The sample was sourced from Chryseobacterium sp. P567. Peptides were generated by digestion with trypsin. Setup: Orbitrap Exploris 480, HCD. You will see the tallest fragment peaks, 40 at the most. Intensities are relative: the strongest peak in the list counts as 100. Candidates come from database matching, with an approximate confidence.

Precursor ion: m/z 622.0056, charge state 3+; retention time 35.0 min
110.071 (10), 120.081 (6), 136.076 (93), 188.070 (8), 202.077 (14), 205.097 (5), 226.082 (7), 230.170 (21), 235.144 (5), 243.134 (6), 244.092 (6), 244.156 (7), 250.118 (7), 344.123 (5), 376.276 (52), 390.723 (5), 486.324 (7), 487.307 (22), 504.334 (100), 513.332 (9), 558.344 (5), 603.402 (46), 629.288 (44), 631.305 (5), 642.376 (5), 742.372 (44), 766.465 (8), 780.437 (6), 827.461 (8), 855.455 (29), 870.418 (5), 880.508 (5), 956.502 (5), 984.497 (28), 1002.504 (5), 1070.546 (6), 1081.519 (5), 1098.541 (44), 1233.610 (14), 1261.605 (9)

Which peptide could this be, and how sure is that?
ERVEDILENYVQK(tmt) - 0.98

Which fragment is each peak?
y1 = 376.28 | y2 = 504.33 | y3 = 603.40 | y4 = 766.47 | y5 = 880.51 | b5 = 629.29 | b6 = 742.37 | b7 = 855.46 | b8 = 984.50 | b9 = 1098.54 | b10 = 1261.61 | b10++ = 631.31 | y2-H2O = 486.32 | y2-NH3 = 487.31 | y2-NH3++ = 244.16 | b9-NH3 = 1081.52 | a7 = 827.46 | a8 = 956.50 | a9 = 1070.55 | a10 = 1233.61 | int. EN-H2O = 226.08 | int. LE = 243.13 | int. EN = 244.09 | Imm-Y = 136.08 | cleaved tag = 230.17

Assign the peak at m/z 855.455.
m/z 855.455 is due to b7, that is, the first 7 residues (ERVEDIL), charge 1+.